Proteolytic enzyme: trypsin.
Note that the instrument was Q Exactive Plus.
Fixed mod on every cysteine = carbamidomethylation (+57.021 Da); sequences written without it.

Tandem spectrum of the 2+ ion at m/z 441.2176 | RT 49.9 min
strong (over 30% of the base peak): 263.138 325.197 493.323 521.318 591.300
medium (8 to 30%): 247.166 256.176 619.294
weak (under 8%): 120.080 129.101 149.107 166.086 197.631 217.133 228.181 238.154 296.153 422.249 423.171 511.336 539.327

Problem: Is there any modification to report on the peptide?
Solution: Yes, this peptide has phosphorylation on S3.

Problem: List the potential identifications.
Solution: RVS[+79.9663]PVPF (confident, 99%)

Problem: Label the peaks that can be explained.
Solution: 166.086 (y1+), 263.138 (y2+), 256.176 (b2+), 423.171 (b3+), 619.294 (b5+), 325.197 (b3-H3PO4+), 422.249 (b4-H3PO4+), 521.318 (b5-H3PO4+), 228.181 (a2+), 591.300 (a5+), 120.080 (Imm-F)

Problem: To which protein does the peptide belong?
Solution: Mitogen-activated protein kinase kinase kinase 1 (MAP3K1, Q13233), residues 273 to 279.

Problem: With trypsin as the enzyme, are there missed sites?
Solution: 1, namely after R1.

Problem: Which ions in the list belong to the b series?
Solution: b2, b3 and b5.

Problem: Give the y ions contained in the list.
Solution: y1 and y2.